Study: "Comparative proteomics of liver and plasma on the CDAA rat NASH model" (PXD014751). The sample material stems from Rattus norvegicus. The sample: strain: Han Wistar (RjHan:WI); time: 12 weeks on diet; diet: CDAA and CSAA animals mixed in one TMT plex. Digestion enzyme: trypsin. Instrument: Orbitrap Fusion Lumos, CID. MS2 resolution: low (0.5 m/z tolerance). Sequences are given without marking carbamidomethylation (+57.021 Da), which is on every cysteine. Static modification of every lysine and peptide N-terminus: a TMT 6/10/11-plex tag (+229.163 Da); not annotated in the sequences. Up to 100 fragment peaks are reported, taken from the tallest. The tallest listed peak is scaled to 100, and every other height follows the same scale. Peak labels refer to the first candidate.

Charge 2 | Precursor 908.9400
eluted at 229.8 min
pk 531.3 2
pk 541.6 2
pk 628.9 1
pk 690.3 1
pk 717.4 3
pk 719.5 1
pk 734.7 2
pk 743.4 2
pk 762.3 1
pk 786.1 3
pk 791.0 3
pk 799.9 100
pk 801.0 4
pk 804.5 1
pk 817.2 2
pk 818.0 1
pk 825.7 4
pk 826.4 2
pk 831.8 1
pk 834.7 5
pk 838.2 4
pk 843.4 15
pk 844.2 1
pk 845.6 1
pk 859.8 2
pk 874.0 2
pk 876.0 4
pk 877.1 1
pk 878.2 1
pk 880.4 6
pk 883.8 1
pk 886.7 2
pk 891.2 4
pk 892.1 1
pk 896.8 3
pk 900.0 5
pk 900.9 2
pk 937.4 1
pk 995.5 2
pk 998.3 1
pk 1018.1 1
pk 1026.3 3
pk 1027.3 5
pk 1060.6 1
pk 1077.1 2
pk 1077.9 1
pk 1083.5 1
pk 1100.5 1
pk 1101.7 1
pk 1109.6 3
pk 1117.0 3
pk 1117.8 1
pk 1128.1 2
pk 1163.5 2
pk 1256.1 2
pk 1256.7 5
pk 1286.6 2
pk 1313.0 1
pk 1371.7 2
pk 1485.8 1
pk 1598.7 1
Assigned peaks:
* 717.4 = b5
* 880.4 = b6
* 1109.6 = b8
* 1256.7 = b9
* 843.4 = b13(2+)
* 900.0 = p-18(2+)
Proposed sequence: TSIDAYDNFDNISL
Conf.: 0.90
Modifications: only the fixed ones | Formula: C77[13C]4H122N17[15N]O29 | Theoretical neutral mass: 1815.8730 Da | Precursor mass error: -4.1 ppm | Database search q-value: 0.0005 | Measured neutral mass: 1815.865 Da | Residues the ladder does not order: T1-A5, D7-N8, D10-S13